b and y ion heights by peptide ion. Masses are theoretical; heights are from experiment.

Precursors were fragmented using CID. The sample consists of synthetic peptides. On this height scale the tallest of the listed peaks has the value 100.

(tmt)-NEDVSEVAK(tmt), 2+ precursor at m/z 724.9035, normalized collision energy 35
344.213 17.00% b1
376.276 28.00% y1
447.313 37.01% y2
473.256 9.00% b2
488.779 1.00% y7++
546.381 28.00% y3
588.283 100.00% b3
675.424 14.00% y4
687.351 22.00% b4
762.456 46.00% y5
774.383 8.00% b5
861.524 77.00% y6
903.426 41.99% b6
976.551 23.00% y7
1002.494 21.00% b7
1073.531 23.00% b8
1105.594 8.00% y8

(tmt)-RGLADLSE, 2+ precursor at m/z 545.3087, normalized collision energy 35
235.092 3.00% y2
314.211 2.00% b4++
371.724 100.00% b5++
386.271 2.00% b1
428.266 8.00% b6++
463.203 4.00% y4
471.782 15.00% b7++
627.414 1.00% b4
742.441 4.00% b5
855.525 3.00% b6
942.557 1.00% b7

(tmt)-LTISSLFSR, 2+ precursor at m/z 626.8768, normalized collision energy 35
262.151 2.00% y2
343.254 23.00% b1
348.687 2.00% y6++
409.219 4.00% y3
444.302 16.00% b2
522.303 4.00% y4
557.386 12.00% b3
609.336 100.00% y5
644.418 8.00% b4
696.367 21.00% y6
731.450 22.00% b5
809.452 20.00% y7
844.534 34.01% b6
910.499 75.98% y8
991.603 26.00% b7
1078.635 18.01% b8

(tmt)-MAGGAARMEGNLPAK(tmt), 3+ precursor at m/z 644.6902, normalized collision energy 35
272.686 4.44% y3++
361.211 15.55% b1
376.276 24.44% y1
422.737 13.33% b7++
432.248 11.11% b2
447.313 11.11% y2
479.282 4.44% y7++
488.257 4.44% b8++
489.269 4.44% b3
544.366 100.00% y3
546.291 8.89% b4
552.778 35.55% b9++
581.289 4.44% b10++
617.328 20.00% b5
622.853 6.67% y9++
638.310 17.77% b11++
657.450 11.11% y4
658.371 6.67% y10++
688.365 11.11% b6
693.890 4.44% y11++
694.852 33.33% b12++
722.401 6.67% y12++
743.379 6.67% b13++
750.911 35.55% y13++
771.493 4.44% y5
778.897 8.89% b14++
786.430 73.34% y14++
828.514 39.99% y6
844.466 4.44% b7
957.557 4.44% y7
1088.597 6.67% y8
1104.549 2.22% b9
1388.698 4.44% b12

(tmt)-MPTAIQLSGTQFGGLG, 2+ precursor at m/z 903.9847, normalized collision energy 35
361.211 17.31% b1
450.235 7.69% y5
458.263 5.77% b2
559.311 7.69% b3
578.293 9.61% y6
630.348 17.31% b4
679.341 11.54% y7
736.362 25.00% y8
743.432 69.25% b5
823.394 34.62% y9
871.491 100.00% b6
936.479 13.46% y10
984.575 57.70% b7
1064.537 25.00% y11
1071.607 36.53% b8
1128.628 7.69% b9
1177.621 5.77% y12
1229.676 11.54% b10
1248.658 5.77% y13
1357.735 17.31% b11
1446.759 15.39% y15
1504.803 3.85% b12

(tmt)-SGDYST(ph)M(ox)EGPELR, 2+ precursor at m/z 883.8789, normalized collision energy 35
288.203 22.00% y2
317.202 2.00% b1
374.224 3.00% b2
417.246 6.00% y3
489.251 100.00% b3
514.298 13.00% y4
571.320 87.99% y5
652.314 12.00% b4
697.271 2.00% y11++
700.362 18.01% y6
725.781 3.00% y12++
739.346 9.00% b5
847.398 81.98% y7
920.360 5.00% b6
1028.412 1.00% y8
1067.395 2.00% b7
1115.444 3.00% y9
1196.438 47.00% b8
1253.459 12.00% b9
1278.507 50.98% y10
1393.534 2.00% y11
1450.556 4.00% y12
1479.555 16.00% b11
1592.639 6.00% b12

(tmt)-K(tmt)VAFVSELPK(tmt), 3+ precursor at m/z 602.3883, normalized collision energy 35
237.168 2.00% y2++
294.218 3.00% b1++
343.752 9.00% b2++
358.231 2.00% y4++
376.276 26.00% y1
379.270 22.00% b3++
401.747 1.00% y5++
452.805 32.01% b4++
473.328 100.00% y2
502.339 43.99% b5++
524.816 9.00% y7++
545.855 22.00% b6++
560.334 9.00% y8++
586.413 22.00% y3
587.428 13.00% b1
610.376 87.01% b7++
666.918 91.02% b8++
686.497 2.00% b2
715.455 13.00% y4
757.534 5.00% b3
802.487 20.00% y5
901.556 6.00% y6
904.602 2.00% b4
1003.670 3.00% b5
1048.624 7.00% y7
1119.661 1.00% y8
1219.745 3.00% b7
1332.829 3.00% b8

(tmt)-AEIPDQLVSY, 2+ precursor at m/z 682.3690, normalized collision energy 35
269.113 47.40% y2
368.182 15.79% y3
481.266 5.27% y4
543.334 68.44% b3
640.387 5.27% b4
755.414 10.53% b5
821.404 52.63% y7
883.472 42.13% b6
996.556 52.63% b7
1095.625 100.00% b8

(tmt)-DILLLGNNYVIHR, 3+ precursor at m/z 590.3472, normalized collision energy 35
175.119 5.00% y1
262.669 1.00% y4++
312.178 22.00% y2
344.200 6.00% y5++
345.197 3.00% b1
401.222 8.00% y6++
425.262 52.98% y3
458.281 23.00% b2
486.754 26.00% y8++
524.330 64.01% y4
543.296 18.99% y9++
571.365 50.00% b3
599.838 3.00% y10++
656.380 3.00% y11++
684.449 100.00% b4
687.394 33.01% y5
712.922 3.00% y12++
797.533 64.99% b5
801.437 14.00% y6
854.555 17.00% b6
915.480 8.00% y7
968.598 7.00% b7
972.501 25.00% y8
1082.641 7.00% b8
1085.585 5.00% y9
1245.704 1.00% b9
1344.772 2.00% b10
1457.857 2.00% b11

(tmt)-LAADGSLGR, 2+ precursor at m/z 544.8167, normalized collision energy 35
175.119 3.00% y1
343.254 13.00% b1
345.224 1.00% y3
414.291 10.00% b2
485.328 7.00% b3
489.278 100.00% y5
600.355 87.01% b4
604.305 6.00% y6
657.377 4.00% b5
675.342 8.00% y7
744.409 11.00% b6
746.379 20.00% y8
857.493 7.00% b7
914.514 8.00% b8

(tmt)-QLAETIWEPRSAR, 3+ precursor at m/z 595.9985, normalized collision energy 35
175.119 5.26% y1
293.675 100.00% y5++
333.188 5.26% y3
358.229 15.78% b1
451.236 10.53% y7++
471.313 15.78% b2
507.778 10.53% y8++
542.350 26.32% b3
558.301 78.96% y9++
586.342 36.84% y5
622.823 5.26% y10++
658.341 15.78% y11++
671.393 47.36% b4
714.883 26.32% y12++
715.385 31.57% y6
727.404 5.26% b10++
770.920 21.06% b11++
772.440 31.57% b5
806.438 47.36% b12++
885.524 31.57% b6
1071.604 5.26% b7
1200.646 21.06% b8

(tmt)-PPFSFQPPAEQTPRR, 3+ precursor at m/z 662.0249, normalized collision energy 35
214.640 1.45% y3++
327.223 1.45% b1
329.193 13.05% y5++
331.220 1.45% y2
393.714 5.80% y6++
428.273 8.70% y3
429.233 5.80% y7++
477.759 10.14% y8++
526.286 92.77% y9++
529.320 5.80% y4
571.344 26.10% b3
590.315 8.70% y10++
657.379 2.90% y5
707.365 8.70% y12++
780.900 10.14% y13++
786.422 8.70% y6
805.445 40.58% b5
829.426 55.08% y14++
857.459 5.80% y7
905.478 86.96% b14++
933.503 100.00% b6
954.512 17.40% y8
1051.564 21.74% y9
1327.688 7.24% b10